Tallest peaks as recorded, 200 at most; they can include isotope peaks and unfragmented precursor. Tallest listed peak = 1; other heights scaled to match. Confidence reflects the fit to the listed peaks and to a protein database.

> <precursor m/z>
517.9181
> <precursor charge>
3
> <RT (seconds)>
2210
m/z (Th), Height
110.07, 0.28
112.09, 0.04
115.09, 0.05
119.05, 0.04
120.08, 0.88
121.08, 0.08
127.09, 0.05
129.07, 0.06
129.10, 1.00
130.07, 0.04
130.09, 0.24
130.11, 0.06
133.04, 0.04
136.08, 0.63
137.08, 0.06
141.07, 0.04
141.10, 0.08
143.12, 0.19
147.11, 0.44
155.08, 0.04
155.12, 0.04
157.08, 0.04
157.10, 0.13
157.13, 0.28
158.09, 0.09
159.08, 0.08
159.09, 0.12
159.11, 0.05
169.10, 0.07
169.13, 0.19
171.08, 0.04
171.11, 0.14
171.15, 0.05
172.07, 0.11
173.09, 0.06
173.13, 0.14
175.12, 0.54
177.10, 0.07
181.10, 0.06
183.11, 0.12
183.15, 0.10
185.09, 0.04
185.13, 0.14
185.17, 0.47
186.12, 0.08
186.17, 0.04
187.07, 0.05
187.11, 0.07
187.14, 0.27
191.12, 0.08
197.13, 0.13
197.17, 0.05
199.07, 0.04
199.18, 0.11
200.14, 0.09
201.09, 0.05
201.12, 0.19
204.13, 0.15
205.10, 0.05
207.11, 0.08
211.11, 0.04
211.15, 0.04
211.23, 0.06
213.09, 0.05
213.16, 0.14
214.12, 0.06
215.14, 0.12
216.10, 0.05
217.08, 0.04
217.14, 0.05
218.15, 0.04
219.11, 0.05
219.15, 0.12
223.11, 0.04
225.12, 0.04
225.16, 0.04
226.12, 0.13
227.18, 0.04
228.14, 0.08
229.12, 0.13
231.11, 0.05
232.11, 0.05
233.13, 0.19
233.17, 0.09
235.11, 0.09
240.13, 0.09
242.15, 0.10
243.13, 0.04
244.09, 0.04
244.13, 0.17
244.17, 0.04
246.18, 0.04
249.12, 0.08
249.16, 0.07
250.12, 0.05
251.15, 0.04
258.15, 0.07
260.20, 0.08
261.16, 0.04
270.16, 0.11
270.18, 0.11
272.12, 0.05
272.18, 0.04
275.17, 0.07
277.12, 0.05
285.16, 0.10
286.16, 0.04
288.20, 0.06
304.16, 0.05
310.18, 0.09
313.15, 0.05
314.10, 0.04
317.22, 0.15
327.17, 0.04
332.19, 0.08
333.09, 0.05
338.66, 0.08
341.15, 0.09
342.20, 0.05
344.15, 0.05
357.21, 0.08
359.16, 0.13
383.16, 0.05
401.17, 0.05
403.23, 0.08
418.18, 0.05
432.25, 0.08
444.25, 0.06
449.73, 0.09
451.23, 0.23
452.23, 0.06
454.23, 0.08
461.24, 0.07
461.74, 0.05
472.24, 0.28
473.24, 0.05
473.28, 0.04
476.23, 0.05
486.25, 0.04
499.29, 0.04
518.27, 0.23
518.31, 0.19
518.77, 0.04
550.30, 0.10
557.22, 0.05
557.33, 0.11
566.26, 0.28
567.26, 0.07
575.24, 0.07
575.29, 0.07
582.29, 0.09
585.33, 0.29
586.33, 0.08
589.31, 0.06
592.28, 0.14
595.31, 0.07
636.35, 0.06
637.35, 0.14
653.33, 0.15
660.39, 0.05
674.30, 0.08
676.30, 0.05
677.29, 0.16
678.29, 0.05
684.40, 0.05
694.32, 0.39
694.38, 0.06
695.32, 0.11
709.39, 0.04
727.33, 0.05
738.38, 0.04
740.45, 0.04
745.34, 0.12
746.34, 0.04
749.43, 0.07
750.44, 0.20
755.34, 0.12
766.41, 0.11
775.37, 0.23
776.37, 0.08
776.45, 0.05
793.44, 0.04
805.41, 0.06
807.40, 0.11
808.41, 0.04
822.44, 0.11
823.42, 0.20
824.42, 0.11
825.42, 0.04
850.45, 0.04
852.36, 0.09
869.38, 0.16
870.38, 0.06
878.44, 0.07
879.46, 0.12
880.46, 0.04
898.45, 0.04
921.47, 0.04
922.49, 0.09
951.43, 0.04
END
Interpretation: DKDESVAIQDFER, 99%
Formula: C65H102N18O26
Mass error: +7.2 ppm
Cleavages seen: 9 of 12
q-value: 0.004
Order not shown by the fragments: D1-K2, E4-V6
Ions assigned: imm(R-NH3) (112.09), imm(F) (120.08), imm(F) iso1 (121.08), y1-NH3 (158.09), b3-H2O 2+ (171.08), y1 (175.12), y3 2+ (226.12), SVA-H2O internal (240.13), b2 (244.13), SVA internal (258.15), y2 (304.16), y5-H2O 2+ (338.66), b3-H2O (341.15), b3 (359.16), y3 (451.23), y3 iso1 (452.23), b5-H2O (557.22), y4 (566.26), y4 iso1 (567.26), b6 (674.30), y5-H2O (676.30), y5-NH3 (677.29), y5-NH3 iso1 (678.29), y5 (694.32), y5 iso1 (695.32), b7-H2O (727.33), b7 (745.34), b7 iso1 (746.34), precursor 2+ (776.37), y6 (807.40), y7 (878.44)

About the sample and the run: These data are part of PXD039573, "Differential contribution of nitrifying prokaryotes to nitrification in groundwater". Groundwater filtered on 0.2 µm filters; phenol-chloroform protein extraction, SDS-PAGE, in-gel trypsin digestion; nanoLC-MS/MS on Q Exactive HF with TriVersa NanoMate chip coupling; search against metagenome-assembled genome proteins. Sample conditions: material: groundwater filter biomass (0.2 µm); setting: karstic carbonate rock aquifer groundwater; extract: phenol-chloroform protein extract, in-gel tryptic digest. Proteins were digested with trypsin. How were the spectra acquired? On Q Exactive HF, using HCD.